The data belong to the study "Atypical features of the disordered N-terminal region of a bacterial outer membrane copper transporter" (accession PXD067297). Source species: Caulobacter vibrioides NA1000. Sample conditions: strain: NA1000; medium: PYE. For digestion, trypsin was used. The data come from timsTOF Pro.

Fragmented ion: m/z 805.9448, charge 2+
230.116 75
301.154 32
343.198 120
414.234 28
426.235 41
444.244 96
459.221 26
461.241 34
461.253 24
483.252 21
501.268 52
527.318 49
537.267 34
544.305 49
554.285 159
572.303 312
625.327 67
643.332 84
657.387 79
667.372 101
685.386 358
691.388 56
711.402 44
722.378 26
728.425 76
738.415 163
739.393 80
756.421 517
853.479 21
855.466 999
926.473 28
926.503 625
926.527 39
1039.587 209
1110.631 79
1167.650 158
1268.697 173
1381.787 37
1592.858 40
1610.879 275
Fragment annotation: 461.24 is y4 | 855.47 is y8 | 926.50 is y9 | 1039.59 is y10 | 1110.63 is y11 | 1167.65 is y12 | 1268.70 is y13 | 1381.79 is y14 | 691.39 is y14^2 | 230.12 is b2 | 343.20 is b3 | 444.24 is b4 | 501.27 is b5 | 572.30 is b6 | 685.39 is b7 | 756.42 is b8 | 853.48 is b9 | 426.24 is b4-H2O | 483.25 is b5-H2O | 554.29 is b6-H2O | 667.37 is b7-H2O | 738.42 is b8-H2O | 739.39 is b8-NH3 | 544.31 is a6 | 657.39 is a7 | 728.43 is a8 | 1610.88 is precursor
Putative peptide: TQITGAIAPPTVQGTR, 0.99
PTMs: none
Formula: C69H119N21O23
Theoretical neutral mass: 1609.8788 Da
Error: -2.3 ppm
Bond coverage: 9 of 15
Protein: TonB dependent receptor (CCNA_02743, A0A0H3C9W4)
Organism: Caulobacter vibrioides
Residues whose order the peaks leave open: T1-Q2, P10-V12, Q13-R16